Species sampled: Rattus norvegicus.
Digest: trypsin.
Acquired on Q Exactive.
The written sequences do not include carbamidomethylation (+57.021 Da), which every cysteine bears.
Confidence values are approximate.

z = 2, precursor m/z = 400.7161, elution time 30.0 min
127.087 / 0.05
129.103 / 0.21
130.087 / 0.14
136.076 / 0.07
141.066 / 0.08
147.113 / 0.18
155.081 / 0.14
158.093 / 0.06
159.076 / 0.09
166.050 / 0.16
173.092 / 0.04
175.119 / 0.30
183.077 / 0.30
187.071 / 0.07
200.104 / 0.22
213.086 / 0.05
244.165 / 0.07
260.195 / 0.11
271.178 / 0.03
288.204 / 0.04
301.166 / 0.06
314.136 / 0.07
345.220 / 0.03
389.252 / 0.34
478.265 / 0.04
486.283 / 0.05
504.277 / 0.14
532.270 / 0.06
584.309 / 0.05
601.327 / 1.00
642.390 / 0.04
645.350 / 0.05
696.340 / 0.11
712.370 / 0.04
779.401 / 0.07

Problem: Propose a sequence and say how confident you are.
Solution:
  AQPDTLR: very high

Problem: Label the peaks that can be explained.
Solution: y1 (175.119) | y2 (288.204) | y3 (389.252) | y4 (504.277) | y5 (601.327) | y5++ (301.166) | b2 (200.104) | y1-NH3 (158.093) | y2-NH3 (271.178) | y5-NH3 (584.309) | y6-NH3 (712.370) | b2-NH3 (183.077) | internal PD (213.086) | internal PDT (314.136)